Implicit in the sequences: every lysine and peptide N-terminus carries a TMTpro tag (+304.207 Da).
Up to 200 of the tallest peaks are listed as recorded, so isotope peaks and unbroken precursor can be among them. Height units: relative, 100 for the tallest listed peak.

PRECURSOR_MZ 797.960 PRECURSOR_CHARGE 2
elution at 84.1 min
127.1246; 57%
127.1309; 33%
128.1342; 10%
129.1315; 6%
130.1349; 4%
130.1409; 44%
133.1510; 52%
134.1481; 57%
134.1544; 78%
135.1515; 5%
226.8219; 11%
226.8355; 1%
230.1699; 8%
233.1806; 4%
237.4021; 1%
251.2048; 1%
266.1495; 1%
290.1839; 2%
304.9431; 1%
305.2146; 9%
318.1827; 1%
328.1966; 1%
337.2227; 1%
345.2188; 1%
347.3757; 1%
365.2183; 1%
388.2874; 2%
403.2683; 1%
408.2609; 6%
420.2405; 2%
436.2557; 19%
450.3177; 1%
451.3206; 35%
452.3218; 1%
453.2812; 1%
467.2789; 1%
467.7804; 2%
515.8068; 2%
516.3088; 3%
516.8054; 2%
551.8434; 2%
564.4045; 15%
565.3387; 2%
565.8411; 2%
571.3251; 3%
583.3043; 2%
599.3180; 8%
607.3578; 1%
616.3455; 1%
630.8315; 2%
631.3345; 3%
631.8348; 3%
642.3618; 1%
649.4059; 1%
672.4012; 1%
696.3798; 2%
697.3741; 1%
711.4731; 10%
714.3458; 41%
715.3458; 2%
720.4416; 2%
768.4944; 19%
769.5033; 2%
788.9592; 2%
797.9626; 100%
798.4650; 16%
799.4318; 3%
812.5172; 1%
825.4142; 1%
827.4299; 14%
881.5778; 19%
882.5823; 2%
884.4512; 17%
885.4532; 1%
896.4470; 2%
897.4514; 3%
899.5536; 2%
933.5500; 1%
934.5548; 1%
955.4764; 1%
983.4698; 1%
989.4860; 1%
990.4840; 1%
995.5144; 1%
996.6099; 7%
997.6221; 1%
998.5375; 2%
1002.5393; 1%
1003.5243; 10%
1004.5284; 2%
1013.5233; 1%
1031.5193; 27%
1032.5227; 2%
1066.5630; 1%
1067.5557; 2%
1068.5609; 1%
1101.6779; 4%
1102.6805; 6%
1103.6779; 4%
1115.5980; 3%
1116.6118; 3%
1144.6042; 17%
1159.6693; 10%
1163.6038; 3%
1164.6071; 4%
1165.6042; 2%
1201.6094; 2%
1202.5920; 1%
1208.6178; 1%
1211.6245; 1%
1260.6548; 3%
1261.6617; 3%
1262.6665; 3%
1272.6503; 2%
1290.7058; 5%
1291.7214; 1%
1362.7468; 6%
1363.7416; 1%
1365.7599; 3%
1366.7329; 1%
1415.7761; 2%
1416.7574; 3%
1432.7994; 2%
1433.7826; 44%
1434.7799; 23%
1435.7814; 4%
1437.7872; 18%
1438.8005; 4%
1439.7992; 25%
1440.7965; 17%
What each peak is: y1 +K (451.3206) | y2 +I (564.4045) | y3 +F (711.4731) | y4 +G (768.4944) | y5 +L (881.5778) | y6 +D (996.6099) | y7 +Y (1159.6693) | b1 +M (436.2557) | b2 +Y (599.3180) | b3 +D (714.3458) | b4 +L (827.4299) | b5 +G (884.4512) | b6 +F (1031.5193) | b7 +I (1144.6042) | a1 (408.2609) | a2 (571.3251) | a4 (799.4318) | a6 (1003.5243) | a7 (1116.6118) | precursor-H2O^2 (788.9592) | precursor^2 (797.9626) | internal LGF (318.1827) | cleaved tag (305.2146) | tag reporter (127.1246) | tag reporter (127.1309) | tag reporter (128.1342) | tag reporter (129.1315) | tag reporter (130.1349) | tag reporter (130.1409) | tag reporter (133.1510) | tag reporter (134.1481) | tag reporter (134.1544) | tag reporter (135.1515) | y1 13C (452.3218) | b3 13C (715.3458) | y4 13C (769.5033) | precursor^2 13C (798.4650) | y5 13C (882.5823) | b5 13C (885.4532) | y6 13C (997.6221) | a6 13C (1004.5284) | b6 13C (1032.5227)
Peptide candidates:
  MYDLGFIK [almost certain, 99%]
PTMs: only the fixed ones; Calculated mass: 1593.9086 Da; Share of listed intensity explained: 72%; Cleavages seen: 7 of 7; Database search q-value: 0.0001; Order taken from the database: none
Another precursor seems to contribute: LRDLMPVPPAVAEYSTGLR (3+), giving y7 (825.4142) | y8 (896.4470) | b5 (933.5500) | y9 (995.5144) | y11 (1163.6038) | y12 (1260.6548)

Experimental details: Proteins were digested with trypsin. Measurements were performed with Orbitrap Fusion Lumos as the instrument.